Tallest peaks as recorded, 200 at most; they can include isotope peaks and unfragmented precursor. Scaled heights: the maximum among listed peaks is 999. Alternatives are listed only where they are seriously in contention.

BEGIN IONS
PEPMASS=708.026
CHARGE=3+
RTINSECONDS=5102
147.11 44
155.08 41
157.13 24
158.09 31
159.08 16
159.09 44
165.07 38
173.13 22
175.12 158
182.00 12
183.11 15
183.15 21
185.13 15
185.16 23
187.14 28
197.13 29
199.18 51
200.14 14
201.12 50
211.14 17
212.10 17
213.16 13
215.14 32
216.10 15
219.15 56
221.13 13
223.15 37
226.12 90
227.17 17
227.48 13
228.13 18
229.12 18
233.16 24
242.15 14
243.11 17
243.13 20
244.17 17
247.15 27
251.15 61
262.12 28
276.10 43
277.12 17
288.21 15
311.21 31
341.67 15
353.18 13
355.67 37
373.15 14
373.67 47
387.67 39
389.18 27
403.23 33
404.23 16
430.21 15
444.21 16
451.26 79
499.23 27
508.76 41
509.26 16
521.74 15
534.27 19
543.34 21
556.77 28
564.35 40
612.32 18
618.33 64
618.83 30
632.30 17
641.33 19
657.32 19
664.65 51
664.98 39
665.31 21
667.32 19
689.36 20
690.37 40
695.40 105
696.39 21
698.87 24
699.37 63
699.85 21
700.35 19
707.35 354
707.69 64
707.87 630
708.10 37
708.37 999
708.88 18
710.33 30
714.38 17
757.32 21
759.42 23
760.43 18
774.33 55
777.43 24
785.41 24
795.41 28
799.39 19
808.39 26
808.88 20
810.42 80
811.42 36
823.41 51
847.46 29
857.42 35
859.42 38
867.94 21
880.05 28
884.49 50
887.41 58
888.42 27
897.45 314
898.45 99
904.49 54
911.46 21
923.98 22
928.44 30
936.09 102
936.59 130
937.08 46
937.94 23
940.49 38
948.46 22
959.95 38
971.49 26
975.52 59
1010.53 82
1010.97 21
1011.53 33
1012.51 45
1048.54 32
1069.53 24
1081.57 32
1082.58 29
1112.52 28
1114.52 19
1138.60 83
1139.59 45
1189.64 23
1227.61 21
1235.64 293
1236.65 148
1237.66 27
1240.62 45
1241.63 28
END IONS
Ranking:
  M[Oxidation]QIM[Oxidation]THLPGAISDMIYIR, near certain
Modified residues: oxidation on M1 and oxidation on M4
Calculated mass: 2121.0421 Da
Explained intensity: 32%
Cleavages seen: 14 of 17
Protein match: D-beta-hydroxybutyrate dehydrogenase, mitochondrial (BDH1, Q02338)
Residues: 326-343
Organism: Homo sapiens
Precursor neutral mass: 2121.056 Da
Order not shown by the fragments: M1-Q2, M4-H6
Peak labels:
y1 +R	175.12
y2 +I	288.21
y3 +Y	451.26
y4 +I	564.35
y5 +M	695.40
y6 +D	810.42
y7 +S	897.45
y8 +I	1010.53
y9 +A	1081.57
y10 +G	1138.60
y11 +P	1235.64
y11^2	618.33
y16^2	923.98
b2 +M[Oxidation]Q	276.10
b3 +I	389.18
b6 +M[Oxidation]TH	774.33
b6^2	387.67
b7 +L	887.41
b7^2	444.21
b10 +PGA	1112.52
b10^2	556.77
y1-NH3	158.09
y14-NH3^2	785.41
b2-CH4SO	212.10
b6-CH4SO	710.33
b7-CH4SO	823.41
PGA internal	226.12
GAI internal	242.15
IM[Oxidation]TH internal	499.23
y11^2 iso1	618.83
b7 iso1	888.42
y7 iso1	898.45
y8 iso1	1011.53
y9 iso1	1082.58
y10 iso1	1139.59
y11 iso1	1236.65
y11 iso2	1237.66

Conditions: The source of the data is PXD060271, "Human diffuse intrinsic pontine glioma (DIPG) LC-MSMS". Species: Homo sapiens. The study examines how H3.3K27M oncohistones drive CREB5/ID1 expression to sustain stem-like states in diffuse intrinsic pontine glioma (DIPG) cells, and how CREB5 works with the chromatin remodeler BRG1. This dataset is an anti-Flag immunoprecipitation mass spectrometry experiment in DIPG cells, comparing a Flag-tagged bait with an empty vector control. The sample: material: cells; extract: anti-Flag immunoprecipitation. Proteins were subjected to digestion with trypsin. Recorded with HCD fragmentation (instrument: Q Exactive HF).